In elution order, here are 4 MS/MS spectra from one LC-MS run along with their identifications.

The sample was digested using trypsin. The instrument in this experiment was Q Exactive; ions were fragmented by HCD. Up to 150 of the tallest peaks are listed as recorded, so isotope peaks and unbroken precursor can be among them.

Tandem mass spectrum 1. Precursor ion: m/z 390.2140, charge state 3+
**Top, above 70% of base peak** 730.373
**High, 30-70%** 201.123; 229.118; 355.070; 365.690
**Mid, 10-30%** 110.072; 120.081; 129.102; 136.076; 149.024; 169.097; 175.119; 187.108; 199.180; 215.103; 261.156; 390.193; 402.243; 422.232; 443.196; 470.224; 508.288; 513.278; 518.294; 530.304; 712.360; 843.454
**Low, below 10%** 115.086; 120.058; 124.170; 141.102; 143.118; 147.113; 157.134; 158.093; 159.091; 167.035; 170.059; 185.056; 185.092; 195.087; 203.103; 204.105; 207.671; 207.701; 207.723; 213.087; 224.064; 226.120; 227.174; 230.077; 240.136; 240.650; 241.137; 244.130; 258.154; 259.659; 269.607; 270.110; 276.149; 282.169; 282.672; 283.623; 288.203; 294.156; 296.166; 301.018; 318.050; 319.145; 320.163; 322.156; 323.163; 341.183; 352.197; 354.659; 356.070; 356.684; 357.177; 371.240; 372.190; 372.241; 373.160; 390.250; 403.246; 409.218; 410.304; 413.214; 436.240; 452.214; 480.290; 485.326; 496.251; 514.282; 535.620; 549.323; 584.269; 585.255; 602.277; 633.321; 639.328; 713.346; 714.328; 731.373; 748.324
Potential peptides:
1. TLHGVMQNIR, 0.90
Marked peaks:
mz,ion
110.072,H immonium
158.093,y1-NH3
175.119,y1
288.203,y2
352.197,b3
402.243,y3
403.246,y3 iso1
409.218,b4
480.290,a5
508.288,b5
513.278,y4-NH3
514.282,y4-NH3 iso1
530.304,y4
639.328,b6
Likely also present: VDIIPDKENK (3+), giving y1 147.113, b2 215.103, y2 261.156, y4 518.294, y5 633.321, y6 730.373, y7 843.454

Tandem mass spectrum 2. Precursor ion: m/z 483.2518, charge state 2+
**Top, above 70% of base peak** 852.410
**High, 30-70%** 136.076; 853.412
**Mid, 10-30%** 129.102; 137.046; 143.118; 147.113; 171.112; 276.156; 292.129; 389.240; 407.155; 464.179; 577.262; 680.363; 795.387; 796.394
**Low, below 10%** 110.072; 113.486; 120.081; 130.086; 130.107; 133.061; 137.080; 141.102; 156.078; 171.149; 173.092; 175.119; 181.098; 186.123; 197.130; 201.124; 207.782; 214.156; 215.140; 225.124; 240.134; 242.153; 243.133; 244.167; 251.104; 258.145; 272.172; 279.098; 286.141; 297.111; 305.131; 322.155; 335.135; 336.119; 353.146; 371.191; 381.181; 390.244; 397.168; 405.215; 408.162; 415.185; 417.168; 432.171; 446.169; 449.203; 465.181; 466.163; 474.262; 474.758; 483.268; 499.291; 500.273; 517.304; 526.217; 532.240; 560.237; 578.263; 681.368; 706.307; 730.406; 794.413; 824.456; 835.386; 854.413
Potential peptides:
1. IGDYQLEK, 0.99
Marked peaks:
mz,ion
129.102,y1-H2O
130.086,y1-NH3
130.107,y1-H2O iso1
136.076,Y immonium
137.080,Y immonium iso1
143.118,a2
147.113,y1
171.112,b2
215.140,int(LE-CO)
225.124,int(LE-H2O)
243.133,int(LE)
251.104,int(DY-CO)
258.145,a3
276.156,y2
279.098,int(DY)
286.141,b3
292.129,int(YQ)
336.119,int(GDY)
371.191,int(QLE)
389.240,y3
390.244,y3 iso1
405.215,int(YQL)
407.155,int(DYQ)
408.162,int(DYQ) iso1
449.203,b4
464.179,int(GDYQ)
465.181,int(GDYQ) iso1
499.291,y4-H2O
500.273,y4-NH3
517.304,y4
560.237,b5-NH3
577.262,b5
578.263,b5 iso1
680.363,y5
681.368,y5 iso1
795.387,y6
796.394,y6 iso1
835.386,y7-NH3
852.410,y7
853.412,y7 iso1
854.413,y7 iso2

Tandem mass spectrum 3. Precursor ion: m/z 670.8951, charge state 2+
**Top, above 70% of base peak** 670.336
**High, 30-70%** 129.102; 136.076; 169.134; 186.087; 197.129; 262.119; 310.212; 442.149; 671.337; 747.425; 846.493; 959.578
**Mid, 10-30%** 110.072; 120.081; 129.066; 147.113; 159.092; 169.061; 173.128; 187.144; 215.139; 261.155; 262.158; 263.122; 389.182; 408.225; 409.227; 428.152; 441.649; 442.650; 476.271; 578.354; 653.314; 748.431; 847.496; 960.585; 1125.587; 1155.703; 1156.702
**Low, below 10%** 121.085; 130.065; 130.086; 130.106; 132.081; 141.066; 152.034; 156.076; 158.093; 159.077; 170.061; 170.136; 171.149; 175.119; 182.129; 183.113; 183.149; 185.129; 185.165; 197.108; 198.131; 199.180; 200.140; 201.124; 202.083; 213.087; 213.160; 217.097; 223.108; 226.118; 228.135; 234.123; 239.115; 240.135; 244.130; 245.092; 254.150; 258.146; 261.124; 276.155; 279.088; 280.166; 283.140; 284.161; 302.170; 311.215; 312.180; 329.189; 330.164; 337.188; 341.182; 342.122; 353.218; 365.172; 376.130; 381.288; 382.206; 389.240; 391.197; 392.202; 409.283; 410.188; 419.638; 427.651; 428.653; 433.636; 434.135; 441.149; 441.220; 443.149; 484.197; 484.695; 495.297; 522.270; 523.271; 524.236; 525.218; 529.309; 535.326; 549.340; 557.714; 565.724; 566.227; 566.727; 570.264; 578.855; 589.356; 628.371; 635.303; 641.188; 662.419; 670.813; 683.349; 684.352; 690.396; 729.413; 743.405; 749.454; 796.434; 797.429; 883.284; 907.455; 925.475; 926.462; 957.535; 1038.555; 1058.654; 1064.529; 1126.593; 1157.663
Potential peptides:
1. GQPVLVGTISIEK, 0.99
Marked peaks:
mz,ion
129.102,y1-H2O
130.086,y1-NH3
130.106,y1-H2O iso1
147.113,y1
158.093,a2
169.061,b2-NH3
186.087,b2
258.146,y2-H2O
276.155,y2
283.140,b3
284.161,int(TIS-H2O)
302.170,int(TIS)
310.212,int(PVL)
311.215,int(PVL) iso1
330.164,int(SIE)
337.188,y6-NH3++
382.206,b4
389.240,y3
409.283,int(PVLV)
476.271,y4
495.297,b5
578.354,y11++
578.855,y11++ iso1
589.356,y5
690.396,y6
729.413,y7-H2O
747.425,y7
748.431,y7 iso1
846.493,y8
847.496,y8 iso1
959.578,y9
960.585,y9 iso1
1058.654,y10
1155.703,y11
1156.702,y11 iso1

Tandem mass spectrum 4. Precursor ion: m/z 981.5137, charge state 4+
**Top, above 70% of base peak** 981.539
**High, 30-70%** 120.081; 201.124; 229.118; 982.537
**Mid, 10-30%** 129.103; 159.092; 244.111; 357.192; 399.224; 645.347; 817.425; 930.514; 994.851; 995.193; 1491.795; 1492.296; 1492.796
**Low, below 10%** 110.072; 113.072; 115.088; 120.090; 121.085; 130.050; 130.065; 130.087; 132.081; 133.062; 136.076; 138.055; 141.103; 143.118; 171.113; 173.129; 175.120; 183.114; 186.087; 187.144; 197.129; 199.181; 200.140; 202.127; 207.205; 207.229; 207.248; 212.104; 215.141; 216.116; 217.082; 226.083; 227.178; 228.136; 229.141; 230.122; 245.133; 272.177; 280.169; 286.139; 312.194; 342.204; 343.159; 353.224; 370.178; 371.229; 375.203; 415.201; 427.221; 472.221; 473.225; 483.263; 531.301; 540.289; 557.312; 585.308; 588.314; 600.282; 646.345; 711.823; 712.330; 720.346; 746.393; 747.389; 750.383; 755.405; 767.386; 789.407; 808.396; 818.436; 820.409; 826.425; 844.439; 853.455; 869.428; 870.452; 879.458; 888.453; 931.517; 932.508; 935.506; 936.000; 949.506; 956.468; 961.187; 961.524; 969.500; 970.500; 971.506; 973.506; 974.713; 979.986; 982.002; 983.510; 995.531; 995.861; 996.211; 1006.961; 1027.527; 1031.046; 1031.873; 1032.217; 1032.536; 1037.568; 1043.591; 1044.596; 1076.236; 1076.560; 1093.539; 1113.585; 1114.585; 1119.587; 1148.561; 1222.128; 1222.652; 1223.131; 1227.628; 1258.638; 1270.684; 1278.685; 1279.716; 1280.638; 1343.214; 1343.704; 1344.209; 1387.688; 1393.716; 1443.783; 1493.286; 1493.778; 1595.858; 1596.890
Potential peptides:
1. DIIGWIDQPTVELSNQLMHHPDINLILATGGPGMVK, 0.90
Marked peaks:
mz,ion
110.072,H immonium
129.103,y1-H2O
130.087,y1-NH3
143.118,int(IG-CO)
159.092,W immonium
171.113,int(IG)
199.181,int(II-CO)
200.140,int(IN-CO)
201.124,a2
202.127,a2 iso1
212.104,int(GGP)
216.116,int(GW-CO)
227.178,int(II)
228.136,int(IN)
229.118,b2
230.122,b2 iso1
244.111,int(GW)
245.133,int(LM)
342.204,b3
357.192,int(IGW)
371.229,a4
399.224,b4
415.201,int(WID)
427.221,int(PTVE)
472.221,int(GWID)
473.225,int(GWID) iso1
531.301,y5
557.312,a5
585.308,b5
588.314,y6
645.347,y7
646.345,y7 iso1
746.393,y8
817.425,y9
818.436,y9 iso1
930.514,y10
931.517,y10 iso1
935.506,y18++
936.000,y18++ iso1
994.851,y28+++
995.193,y28+++ iso1
995.531,y28+++ iso2
995.861,y28+++ iso3
1043.591,y11
1044.596,y11 iso1
1113.585,y31+++
1222.128,y23++
1278.685,y24++
1343.214,y25++
1491.795,y28++
1492.296,y28++ iso1
1492.796,y28++ iso2
1493.286,y28++ iso3
1595.858,y16